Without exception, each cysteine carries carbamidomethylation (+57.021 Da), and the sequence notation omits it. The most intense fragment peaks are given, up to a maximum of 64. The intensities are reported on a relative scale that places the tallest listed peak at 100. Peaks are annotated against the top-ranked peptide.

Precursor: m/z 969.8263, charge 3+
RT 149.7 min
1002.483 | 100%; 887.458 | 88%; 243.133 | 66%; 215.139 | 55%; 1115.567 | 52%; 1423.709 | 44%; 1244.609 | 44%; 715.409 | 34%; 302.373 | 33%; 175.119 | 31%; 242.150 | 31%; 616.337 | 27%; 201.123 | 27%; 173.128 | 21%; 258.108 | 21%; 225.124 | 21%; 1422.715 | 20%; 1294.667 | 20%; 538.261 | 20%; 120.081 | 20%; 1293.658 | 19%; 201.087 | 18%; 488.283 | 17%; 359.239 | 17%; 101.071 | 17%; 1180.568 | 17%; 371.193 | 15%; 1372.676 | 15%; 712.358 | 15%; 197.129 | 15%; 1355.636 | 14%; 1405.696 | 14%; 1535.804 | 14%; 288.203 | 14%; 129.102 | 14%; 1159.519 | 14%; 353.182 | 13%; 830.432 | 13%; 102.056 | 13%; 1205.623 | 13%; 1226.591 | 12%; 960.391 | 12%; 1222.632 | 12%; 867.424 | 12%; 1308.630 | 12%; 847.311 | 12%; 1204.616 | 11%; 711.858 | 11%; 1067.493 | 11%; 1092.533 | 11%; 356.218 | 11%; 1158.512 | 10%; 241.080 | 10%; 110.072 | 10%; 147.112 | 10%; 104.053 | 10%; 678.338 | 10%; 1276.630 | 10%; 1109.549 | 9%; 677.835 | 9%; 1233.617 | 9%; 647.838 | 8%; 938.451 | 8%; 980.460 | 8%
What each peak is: y1 +R 175.119; y2 +L 288.203; y3 +A 359.239; y4 +E 488.283; y5 +Q 616.337; y6 +V 715.409; y7 +D 830.432; y8 +G 887.458; y9 +D 1002.483; y10 +L 1115.567; y11 +E 1244.609; y12 +Q 1372.676; y23(2+) 1276.630; b2 +EL 243.133; b3 +I 356.218; b10 1109.549; b11 +L 1222.632; b12 +A 1293.658; b13 +E 1422.715; b13(2+) 711.858; b14 +L 1535.804; y11-H2O 1226.591; y12-NH3 1355.636; y12-H2O(2+) 677.835; b2-H2O 225.124; b11-H2O 1204.616; a1 102.056; a2 215.139; internal-IS-CO 173.128; internal-AE 201.087; internal-IS 201.123; internal-LQ 242.150; internal-QE 258.108; internal-ELQ-H2O 353.182; internal-ELQ 371.193; Imm-Q 101.071; Imm-H 110.072; y12-H2O(2+) isotope 678.338; b13(2+) isotope 712.358; b11-H2O isotope 1205.623; b12 isotope 1294.667
Top candidate: ELISADLEHTLAELQELDGDVQEALR
Reliability: firm, 99%
Next best: nothing close
PTMs: none
Formula: C124H203N33O47
Precursor error: +2.1 ppm
Matched intensity: 75%
Bond coverage: 18 of 25
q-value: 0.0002
Taxon: Mus musculus
Precursor neutral mass: 2906.457 Da

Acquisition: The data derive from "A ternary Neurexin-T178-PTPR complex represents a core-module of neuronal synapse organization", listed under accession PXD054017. Species in the dataset: Mus musculus and Rattus norvegicus. Sample details: material: brain membrane fraction; treatment: none (input membranes); method: Q Exactive HF-X, HCD top25. Digestion enzyme: trypsin. Ions fragmented via HCD.